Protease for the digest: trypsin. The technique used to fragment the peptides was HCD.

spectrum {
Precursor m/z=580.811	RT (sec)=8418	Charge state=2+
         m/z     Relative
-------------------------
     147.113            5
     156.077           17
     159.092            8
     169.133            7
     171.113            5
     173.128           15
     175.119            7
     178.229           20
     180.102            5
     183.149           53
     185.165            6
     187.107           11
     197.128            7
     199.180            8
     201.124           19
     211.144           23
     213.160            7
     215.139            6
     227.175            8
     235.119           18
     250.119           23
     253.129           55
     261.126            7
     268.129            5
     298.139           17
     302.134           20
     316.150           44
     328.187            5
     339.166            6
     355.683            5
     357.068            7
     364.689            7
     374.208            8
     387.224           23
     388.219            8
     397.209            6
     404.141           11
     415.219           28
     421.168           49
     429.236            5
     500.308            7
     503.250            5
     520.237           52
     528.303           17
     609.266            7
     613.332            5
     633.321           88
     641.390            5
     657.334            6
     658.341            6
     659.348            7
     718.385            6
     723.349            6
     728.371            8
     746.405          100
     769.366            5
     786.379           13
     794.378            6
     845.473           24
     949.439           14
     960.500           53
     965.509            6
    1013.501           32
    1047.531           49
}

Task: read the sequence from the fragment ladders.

The 2+ precursor ion, m/z 580.811, has neutral mass 1159.607 Da.

Start at 19.018 (water plus a proton) and follow the y series from the C-terminus:
y1 175.119: +156.101 = R
y3 421.168: +246.049 = possibly C(+45.99) + P, or D + M (order not shown)
y4 520.237: +99.069 = V
y5 633.321: +113.084 = L/I
y6 746.405: +113.084 = L/I
y7 845.473: +99.068 = V
y8 960.500: +115.027 = D
y9 1047.531: +87.031 = S
MH+ minus the last y ion: 113.08 = L/I

b series, read from the N-terminus, starting from a proton (1.007):
b2 201.124: +200.117 = possibly L/I + S, or T + V (order not shown)
b3 316.150: +115.026 = D
b4 415.219: +99.069 = V
b5 528.303: +113.084 = L/I
b6 641.390: +113.087 = L/I

Sequence with mass gaps: LSDVLLV[gap 246.049]R. Any L could be I.

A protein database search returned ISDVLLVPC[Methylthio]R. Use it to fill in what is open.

246.049 Da is PC[Methylthio], whose residues add up to 246.050.
Whole peptide: calculated 1159.609 Da, measured 1159.607.

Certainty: 99%
Fragment annotation: y1 at 175.119, y3 at 421.168, y4 at 520.237, y5 at 633.321, y6 at 746.405, y7 at 845.473, y8 at 960.500, y9 at 1047.531, b2 at 201.124, b3 at 316.150, b4 at 415.219, b5 at 528.303, b6 at 641.390, y3-NH3 at 404.141, b3-H2O at 298.139, b4-H2O at 397.209, a2 at 173.128, a4 at 387.224, a5 at 500.308, int(VP-CO) at 169.133, int(VL-CO) at 185.165, int(VP) at 197.128, int(LL-CO) at 199.180, int(VL) at 213.160, int(LL) at 227.175, int(SDV) at 302.134, int(DVL) at 328.187